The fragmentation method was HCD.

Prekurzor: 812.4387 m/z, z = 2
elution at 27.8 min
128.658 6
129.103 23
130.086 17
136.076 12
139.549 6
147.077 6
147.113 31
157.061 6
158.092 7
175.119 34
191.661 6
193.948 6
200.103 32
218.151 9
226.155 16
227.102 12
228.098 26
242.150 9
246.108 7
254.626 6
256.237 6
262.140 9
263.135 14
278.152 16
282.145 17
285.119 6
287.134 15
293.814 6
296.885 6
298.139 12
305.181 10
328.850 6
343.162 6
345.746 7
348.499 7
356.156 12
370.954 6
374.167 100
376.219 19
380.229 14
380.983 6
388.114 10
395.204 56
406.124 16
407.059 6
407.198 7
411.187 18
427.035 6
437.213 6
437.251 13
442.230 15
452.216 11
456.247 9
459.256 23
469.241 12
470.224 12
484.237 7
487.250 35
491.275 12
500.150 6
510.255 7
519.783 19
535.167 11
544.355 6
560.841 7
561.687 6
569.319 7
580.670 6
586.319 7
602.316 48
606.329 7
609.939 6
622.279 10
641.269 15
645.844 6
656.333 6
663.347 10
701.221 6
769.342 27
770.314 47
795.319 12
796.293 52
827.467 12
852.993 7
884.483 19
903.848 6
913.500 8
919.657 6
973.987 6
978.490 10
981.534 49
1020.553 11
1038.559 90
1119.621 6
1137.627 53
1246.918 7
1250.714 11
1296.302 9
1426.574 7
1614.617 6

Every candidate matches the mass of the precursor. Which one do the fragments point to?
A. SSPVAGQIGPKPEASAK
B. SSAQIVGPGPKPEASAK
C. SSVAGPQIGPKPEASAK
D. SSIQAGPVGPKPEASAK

Final answer: B, SSAQIVGPGPKPEASAK.

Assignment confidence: 99%
Annotated peaks: y1-H2O (129.103); y1-NH3 (130.086); a2 (147.077); y1 (147.113); b2-H2O (157.061); internal-AQ (200.103); y2 (218.151); internal-PK (226.155); internal-PE (227.102); b3-H2O (228.098); internal-QI (242.150); b3 (246.108); internal-SAQ (287.134); internal-PEA (298.139); y3 (305.181); b4-H2O (356.156); b4 (374.167); y4 (376.219); internal-PGPK (380.229); a5 (459.256); b5-H2O (469.241); b5-NH3 (470.224); b5 (487.250); y10^2 (491.275); y11^2 (519.783); y12^2 (569.319); b6 (586.319); y6 (602.316); internal-PGPKPE (606.329); y8 (827.467); y9 (884.483); y10 (981.534); y11-H2O (1020.553); y11 (1038.559); b12 (1119.621); y12 (1137.627); y13 (1250.714)